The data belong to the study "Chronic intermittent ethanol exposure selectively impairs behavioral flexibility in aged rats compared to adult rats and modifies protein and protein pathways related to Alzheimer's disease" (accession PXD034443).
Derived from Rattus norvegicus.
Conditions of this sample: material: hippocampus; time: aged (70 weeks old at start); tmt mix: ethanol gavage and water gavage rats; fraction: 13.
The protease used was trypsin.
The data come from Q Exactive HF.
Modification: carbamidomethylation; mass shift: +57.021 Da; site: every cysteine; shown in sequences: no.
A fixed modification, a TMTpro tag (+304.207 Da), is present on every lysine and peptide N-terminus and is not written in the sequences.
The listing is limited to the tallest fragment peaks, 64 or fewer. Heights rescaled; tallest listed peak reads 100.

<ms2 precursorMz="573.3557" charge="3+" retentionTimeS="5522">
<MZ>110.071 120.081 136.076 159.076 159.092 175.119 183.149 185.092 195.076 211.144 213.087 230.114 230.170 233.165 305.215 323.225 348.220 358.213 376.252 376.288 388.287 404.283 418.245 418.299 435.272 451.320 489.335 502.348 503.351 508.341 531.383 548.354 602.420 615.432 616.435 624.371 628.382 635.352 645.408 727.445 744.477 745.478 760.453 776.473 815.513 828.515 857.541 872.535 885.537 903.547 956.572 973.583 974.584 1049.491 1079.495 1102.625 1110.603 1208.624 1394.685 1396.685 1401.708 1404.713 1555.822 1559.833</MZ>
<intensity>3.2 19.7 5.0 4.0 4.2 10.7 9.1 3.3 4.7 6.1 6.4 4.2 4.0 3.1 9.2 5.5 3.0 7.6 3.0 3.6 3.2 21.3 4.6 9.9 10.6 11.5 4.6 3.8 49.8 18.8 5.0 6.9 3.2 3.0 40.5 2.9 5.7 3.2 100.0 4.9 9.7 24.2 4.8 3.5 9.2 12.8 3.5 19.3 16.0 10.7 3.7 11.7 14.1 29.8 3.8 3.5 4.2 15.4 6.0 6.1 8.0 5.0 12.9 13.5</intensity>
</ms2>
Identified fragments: 645.41 y(5); 503.35 b(2); 616.44 b(3); 745.48 b(4); 404.28 b(1); 120.08 imm F; 872.54 y(8); 885.54 b(6)-H2O; 974.58 b(7); 828.52 b(5)-H2O; 973.58 y(9); 903.55 b(6); 175.12 y(1); 435.27 y(3); 744.48 y(6); 815.51 y(7); 305.22 whole tag; 183.15 internal PI-CO; 358.21 internal PIF; 548.35 y(4); 211.14 internal PI; 628.38 y(5)-NH3; 727.45 y(6)-NH3; 418.25 y(3)-NH3; 230.11 internal TGA; 159.08 internal TG; 956.57 b(7)-H2O; 376.29 a(1); 1102.63 y(10)
Proposed sequence: VVIETGAVPIFIR - near certain
Mods: only the fixed ones
Chemical formula: C75[13C]7H137N17[15N]2O20
Theoretical neutral mass: 1717.0463 Da
Bond coverage: 11 of 12
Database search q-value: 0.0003
Protein: Importin subunit alpha-6 (Kpna5, Q56R16)
Location: 165-177
Taxon: Rattus norvegicus
Measured neutral mass: 1717.045 Da